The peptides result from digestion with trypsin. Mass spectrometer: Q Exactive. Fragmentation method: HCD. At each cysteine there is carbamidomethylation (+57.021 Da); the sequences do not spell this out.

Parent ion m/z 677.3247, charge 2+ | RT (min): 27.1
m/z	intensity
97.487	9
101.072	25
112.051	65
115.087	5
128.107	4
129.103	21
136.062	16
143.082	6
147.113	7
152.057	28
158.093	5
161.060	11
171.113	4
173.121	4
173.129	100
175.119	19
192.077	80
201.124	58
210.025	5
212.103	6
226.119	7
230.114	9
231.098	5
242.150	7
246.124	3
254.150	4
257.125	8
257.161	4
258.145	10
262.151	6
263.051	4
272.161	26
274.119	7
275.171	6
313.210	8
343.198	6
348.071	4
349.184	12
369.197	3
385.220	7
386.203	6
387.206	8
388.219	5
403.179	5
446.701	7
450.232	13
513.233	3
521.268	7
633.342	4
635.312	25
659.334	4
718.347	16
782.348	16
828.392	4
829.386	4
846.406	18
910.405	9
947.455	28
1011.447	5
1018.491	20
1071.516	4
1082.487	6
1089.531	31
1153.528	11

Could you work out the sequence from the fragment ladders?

The neutral mass of the precursor (m/z 677.3247, 2+) is 1352.635 Da.

From the C-terminus, the y series, with water plus one proton (19.018) as its origin:
y1 175.119: +156.101 = R
y2 262.151: +87.032 = S
y3 349.184: +87.033 = S
y4 450.232: +101.048 = T
y5 521.268: +71.036 = A
y6 635.312: +114.044 = N
y7 782.348: +147.036 = M(+15.99)
y8 910.405: +128.057 = Q
y9 1011.447: +101.042 = T
y10 1082.487: +71.040 = A
y11 1153.528: +71.041 = A
Remaining mass between the last y ion and MH+: 200.11 = a gap consistent with L/I + S, or T + V

Beginning at a proton (1.007), read the b ions from the N-terminus:
b2 201.124: +200.117 = a gap consistent with L/I + S, or T + V
b3 272.161: +71.037 = A
b4 343.198: +71.037 = A

Together the steps give [gap 200.117]AATQM(+15.99)NATSSR, with each open stretch written as its mass.

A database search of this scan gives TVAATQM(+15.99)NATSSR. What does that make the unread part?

The gap of 200.117 is TV, calculated 200.116.
The whole peptide comes to 1352.635 Da, against 1352.635 measured.

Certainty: near certain, 99%
Peak labels:
- imm Q, 101.072
- y1-NH3, 158.093
- a2, 173.129
- y1, 175.119
- b2, 201.124
- int VAA, 242.150
- b3-H2O, 254.150
- y2, 262.151
- b3, 272.161
- b4, 343.198
- y3, 349.184
- y8-H2O++, 446.701
- y4, 450.232
- y5, 521.268
- y6, 635.312
- y7-CH4SO, 718.347
- y7, 782.348
- y8-CH4SO, 846.406
- y8, 910.405
- y9-CH4SO, 947.455
- y9, 1011.447
- y10-CH4SO, 1018.491
- y10, 1082.487
- y11-CH4SO, 1089.531
- y11, 1153.528